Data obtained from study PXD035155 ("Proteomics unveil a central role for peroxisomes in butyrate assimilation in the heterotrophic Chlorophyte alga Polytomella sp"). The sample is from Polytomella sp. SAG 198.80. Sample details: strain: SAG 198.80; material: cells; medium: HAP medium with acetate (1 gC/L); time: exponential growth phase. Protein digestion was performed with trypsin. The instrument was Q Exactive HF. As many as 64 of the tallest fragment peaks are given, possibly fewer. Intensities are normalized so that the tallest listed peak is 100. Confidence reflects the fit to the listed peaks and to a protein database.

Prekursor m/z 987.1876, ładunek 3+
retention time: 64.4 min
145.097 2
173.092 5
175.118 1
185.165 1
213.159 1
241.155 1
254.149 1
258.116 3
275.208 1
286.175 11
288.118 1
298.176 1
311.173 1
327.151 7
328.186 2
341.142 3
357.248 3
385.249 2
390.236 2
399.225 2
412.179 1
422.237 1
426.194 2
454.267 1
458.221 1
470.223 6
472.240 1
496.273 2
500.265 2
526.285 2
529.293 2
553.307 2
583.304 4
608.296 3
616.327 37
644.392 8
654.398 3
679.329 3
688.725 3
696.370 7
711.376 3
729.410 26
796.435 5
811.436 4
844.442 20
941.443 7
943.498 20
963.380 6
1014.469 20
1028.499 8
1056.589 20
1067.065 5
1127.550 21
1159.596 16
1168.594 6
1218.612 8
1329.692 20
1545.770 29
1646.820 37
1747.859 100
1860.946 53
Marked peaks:
275.21,y2 +KK
390.24,y3 +D
616.33,y5 +PE
729.41,y6 +L
844.44,y7 +D
943.50,y8 +V
1056.59,y9 +I
1329.69,y11 +C[Propionamide]V
1545.77,y13 +SE
1646.82,y14 +T
1747.86,y15 +T
1860.95,y16 +I
1159.60,y21 2+
173.09,b2 +TA
286.18,b3 +L
385.25,b4 +V
500.27,b5 +D
553.31,b6-H2O
711.38,b8-H2O
145.10,a2
357.25,a4
185.17,int. LV-CO
213.16,int. LV
328.19,int. LVD
470.22,int. PEDK
Peptide call: TALVDAASVASLITTSEC[Propionamide]VIVDLPEDKK (more likely than not, 75%)